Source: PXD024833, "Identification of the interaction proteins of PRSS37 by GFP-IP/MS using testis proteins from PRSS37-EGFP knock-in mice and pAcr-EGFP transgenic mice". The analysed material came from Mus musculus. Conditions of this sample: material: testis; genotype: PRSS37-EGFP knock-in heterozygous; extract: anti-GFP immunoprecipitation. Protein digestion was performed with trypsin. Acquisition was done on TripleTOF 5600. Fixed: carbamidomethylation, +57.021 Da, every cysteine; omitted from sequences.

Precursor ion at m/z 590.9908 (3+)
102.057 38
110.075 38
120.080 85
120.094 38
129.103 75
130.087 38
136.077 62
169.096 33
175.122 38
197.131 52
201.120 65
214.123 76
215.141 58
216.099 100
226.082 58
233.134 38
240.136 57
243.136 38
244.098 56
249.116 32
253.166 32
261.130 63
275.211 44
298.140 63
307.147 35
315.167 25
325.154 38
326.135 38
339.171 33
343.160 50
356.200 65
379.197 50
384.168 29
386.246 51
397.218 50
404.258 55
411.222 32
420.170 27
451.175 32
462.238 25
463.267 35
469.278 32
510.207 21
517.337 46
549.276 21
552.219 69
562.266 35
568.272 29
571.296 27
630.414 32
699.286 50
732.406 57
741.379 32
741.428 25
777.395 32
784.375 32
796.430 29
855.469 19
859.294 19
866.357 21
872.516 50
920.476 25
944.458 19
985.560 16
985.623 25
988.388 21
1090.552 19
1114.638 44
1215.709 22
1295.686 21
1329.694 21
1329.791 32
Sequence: VNEVNTEINQLIEKK (0.99)
PTMs: none
Chemical formula: C76H131N21O27
Theoretical neutral mass: 1769.9523 Da
Precursor mass error: -1.0 ppm
Explained intensity: 26%
Bond coverage: 10 of 14
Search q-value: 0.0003
Source protein: Intraflagellar transport protein 81 homolog (Ift81, O35594)
Protein positions: 316-330
Stretches of unproven order: V1-N2, V4-N5, N9-Q10
Annotation:
* 275.21 = y2
* 404.26 = y3
* 517.34 = y4
* 630.41 = y5
* 872.52 = y7
* 985.62 = y8
* 1114.64 = y9
* 1215.71 = y10
* 214.12 = b2
* 343.16 = b3
* 129.10 = y1-H2O
* 130.09 = y1-NH3
* 386.25 = y3-H2O
* 325.15 = b3-H2O
* 326.14 = b3-NH3
* 315.17 = a3
* 102.06 = imm E